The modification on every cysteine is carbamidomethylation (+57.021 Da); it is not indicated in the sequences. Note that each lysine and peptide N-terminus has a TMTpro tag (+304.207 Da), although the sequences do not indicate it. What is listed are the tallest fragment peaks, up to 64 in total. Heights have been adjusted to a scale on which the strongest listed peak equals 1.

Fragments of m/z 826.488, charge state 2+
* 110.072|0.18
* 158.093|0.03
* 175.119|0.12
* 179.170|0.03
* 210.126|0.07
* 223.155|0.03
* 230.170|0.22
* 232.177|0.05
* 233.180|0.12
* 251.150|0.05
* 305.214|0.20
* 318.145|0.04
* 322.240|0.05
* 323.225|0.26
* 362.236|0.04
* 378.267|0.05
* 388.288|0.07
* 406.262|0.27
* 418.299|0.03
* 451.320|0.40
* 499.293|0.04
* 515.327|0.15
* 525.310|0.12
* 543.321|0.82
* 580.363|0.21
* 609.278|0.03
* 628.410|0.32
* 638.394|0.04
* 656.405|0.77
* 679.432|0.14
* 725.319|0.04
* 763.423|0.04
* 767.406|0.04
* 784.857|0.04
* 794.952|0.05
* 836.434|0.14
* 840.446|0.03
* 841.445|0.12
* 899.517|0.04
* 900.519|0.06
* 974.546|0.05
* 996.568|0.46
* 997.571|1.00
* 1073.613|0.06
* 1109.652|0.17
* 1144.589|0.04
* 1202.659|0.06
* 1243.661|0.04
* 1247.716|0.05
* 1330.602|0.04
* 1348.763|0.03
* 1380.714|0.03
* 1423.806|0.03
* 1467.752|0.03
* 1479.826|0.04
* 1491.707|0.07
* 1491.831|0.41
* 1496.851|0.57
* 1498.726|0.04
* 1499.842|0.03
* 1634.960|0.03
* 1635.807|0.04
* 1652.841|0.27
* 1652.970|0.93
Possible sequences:
1. THLPGYVEK	0.99
PTMs: only the fixed ones; Formula: C64[13C]14H124N14[15N]4O20; Matched intensity: 44%; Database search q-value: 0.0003; Organism: Python bivittatus; Measured neutral mass: 1650.961 Da; Order not shown by the fragments: G5-Y6
Fragment matches:
110.072 imm(H)
223.155 internal HL-CO
251.150 internal HL
305.214 cleaved tag
318.145 internal PGY
378.267 a1
406.262 b1
451.320 y1
515.327 a2
525.310 b2-H2O
543.321 b2
580.363 y2
628.410 a3
638.394 b3-H2O
656.405 b3
679.432 y3
899.517 y5
996.568 y6
1109.652 y7

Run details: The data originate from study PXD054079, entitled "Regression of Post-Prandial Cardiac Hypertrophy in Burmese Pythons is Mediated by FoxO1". The sample is from Python bivittatus. Conditions of this sample: material: heart ventricle tissue; mixed: pooled feeding timepoints (TMT multiplex). Digestion: trypsin. Mass spectrometer: Q Exactive HF-X. Multiply charged fragments may be listed at their singly charged m/z, since the data were charge-deconvoluted.